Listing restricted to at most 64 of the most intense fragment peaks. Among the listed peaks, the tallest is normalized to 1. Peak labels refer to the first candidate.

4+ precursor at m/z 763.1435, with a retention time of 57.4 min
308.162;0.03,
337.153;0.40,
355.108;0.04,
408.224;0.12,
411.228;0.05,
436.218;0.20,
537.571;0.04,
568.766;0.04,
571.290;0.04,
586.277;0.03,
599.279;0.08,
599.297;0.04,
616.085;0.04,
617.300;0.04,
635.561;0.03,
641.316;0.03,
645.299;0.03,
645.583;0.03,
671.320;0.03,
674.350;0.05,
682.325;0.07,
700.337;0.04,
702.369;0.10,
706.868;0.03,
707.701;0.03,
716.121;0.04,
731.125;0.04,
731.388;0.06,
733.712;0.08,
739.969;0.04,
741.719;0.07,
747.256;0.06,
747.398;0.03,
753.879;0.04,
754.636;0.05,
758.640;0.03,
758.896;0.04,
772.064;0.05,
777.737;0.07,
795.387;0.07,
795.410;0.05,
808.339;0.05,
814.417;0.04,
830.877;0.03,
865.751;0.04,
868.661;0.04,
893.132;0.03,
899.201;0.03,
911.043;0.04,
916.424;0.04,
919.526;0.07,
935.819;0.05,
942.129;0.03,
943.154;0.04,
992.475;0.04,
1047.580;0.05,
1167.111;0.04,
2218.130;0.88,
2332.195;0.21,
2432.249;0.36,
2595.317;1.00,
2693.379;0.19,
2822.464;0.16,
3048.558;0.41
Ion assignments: none
Likeliest peptide: unidentified

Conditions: Proteolytic enzyme: trypsin. MS/MS acquired on Q Exactive.